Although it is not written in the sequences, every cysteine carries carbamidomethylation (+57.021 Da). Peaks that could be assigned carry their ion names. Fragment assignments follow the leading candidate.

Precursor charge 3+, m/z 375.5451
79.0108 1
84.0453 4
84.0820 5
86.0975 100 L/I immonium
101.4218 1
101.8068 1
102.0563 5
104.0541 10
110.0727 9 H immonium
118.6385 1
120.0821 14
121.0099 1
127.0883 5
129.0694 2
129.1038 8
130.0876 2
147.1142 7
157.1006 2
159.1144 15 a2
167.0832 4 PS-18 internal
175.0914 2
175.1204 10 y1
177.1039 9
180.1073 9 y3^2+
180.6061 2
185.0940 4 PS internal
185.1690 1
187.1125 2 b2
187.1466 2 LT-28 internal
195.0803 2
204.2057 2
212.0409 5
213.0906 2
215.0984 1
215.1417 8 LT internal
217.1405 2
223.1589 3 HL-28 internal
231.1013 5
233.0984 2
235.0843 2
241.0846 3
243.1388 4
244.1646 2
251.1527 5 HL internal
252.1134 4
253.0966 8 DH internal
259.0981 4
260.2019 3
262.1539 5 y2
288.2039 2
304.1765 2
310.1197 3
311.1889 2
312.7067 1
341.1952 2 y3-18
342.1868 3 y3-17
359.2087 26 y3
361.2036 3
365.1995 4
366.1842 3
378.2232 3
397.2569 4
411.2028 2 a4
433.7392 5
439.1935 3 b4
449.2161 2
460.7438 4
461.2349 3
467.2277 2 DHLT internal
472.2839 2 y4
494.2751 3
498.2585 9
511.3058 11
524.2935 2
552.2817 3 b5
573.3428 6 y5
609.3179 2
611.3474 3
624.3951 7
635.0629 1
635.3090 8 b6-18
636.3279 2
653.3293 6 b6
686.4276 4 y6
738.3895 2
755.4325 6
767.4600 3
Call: SVDHLTIPSR
Conf.: 99%
Mods: none
Formula: C48H81N15O16
Mass error: +13.2 ppm
Intensity explained: 53%
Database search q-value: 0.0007
From protein: Isoleucine--tRNA ligase, cytoplasmic (IARS1, P41252)
Organism: Homo sapiens
Measured neutral mass: 1123.613 Da
Cleavage: one end was not made by the enzyme
Residues the ladder does not order: S1-V2, D3-H4

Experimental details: The sample originates from Homo sapiens. Experimental condition: strain: HK-2; material: cells. enzyme=trypsin. The spectra come from Q Exactive, and fragmentation was by HCD.